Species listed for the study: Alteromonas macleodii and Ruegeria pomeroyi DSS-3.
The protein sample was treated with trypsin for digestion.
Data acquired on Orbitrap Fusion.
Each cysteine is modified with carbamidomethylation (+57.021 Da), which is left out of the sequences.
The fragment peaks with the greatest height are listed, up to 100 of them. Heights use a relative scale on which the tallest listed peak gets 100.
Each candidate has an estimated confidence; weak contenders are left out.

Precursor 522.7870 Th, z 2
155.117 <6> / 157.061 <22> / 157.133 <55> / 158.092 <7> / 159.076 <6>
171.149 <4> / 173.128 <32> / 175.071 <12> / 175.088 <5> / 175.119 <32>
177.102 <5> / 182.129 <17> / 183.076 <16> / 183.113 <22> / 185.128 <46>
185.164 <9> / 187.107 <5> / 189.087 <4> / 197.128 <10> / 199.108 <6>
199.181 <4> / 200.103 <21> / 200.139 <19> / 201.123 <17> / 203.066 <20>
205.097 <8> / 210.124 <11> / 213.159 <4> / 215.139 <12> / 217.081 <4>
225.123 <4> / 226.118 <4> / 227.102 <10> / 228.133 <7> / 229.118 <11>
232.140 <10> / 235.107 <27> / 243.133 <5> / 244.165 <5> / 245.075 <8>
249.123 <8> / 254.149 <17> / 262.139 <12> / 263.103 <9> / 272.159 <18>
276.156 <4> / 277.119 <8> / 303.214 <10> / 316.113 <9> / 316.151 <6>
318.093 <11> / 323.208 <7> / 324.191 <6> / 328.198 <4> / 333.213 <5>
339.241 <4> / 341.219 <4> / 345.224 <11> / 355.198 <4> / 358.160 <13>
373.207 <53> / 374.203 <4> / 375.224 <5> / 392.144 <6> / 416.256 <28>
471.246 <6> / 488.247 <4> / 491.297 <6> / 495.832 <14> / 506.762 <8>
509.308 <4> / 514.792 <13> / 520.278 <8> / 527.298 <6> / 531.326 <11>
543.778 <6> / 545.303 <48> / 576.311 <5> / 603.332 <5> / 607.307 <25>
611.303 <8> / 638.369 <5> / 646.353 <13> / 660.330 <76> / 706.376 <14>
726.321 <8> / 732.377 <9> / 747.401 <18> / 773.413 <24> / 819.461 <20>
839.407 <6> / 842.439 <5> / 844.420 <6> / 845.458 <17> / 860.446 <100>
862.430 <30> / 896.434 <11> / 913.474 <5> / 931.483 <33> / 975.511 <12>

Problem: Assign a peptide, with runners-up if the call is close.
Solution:
1. LASLDEALGR (confident, 99%)

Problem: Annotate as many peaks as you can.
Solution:
860.446 → y(8)
660.330 → y(6)
157.133 → a(2)
545.303 → y(5)
185.128 → b(2)
931.483 → y(9)
175.119 → y(1)
773.413 → y(7)
272.159 → b(3)
254.149 → b(3)-H2O
358.160 → internal LDE
345.224 → y(3)
232.140 → y(2)
316.113 → internal DEA
611.303 → b(6)-H2O
158.092 → y(1)-NH3
527.298 → y(5)-H2O
316.151 → internal SLD
913.474 → y(9)-H2O
842.439 → y(8)-H2O
244.165 → a(3)
328.198 → y(3)-NH3
Likely interfering peptide: SDDFELDTDDLKR, charge 3, m/z 523.57; its peaks: b(2) 203.066, y(2) 303.214, b(3) 318.093, y(4) 531.326, y(5) 646.353, y(6) 747.401, y(7) 862.430, y(8) 975.511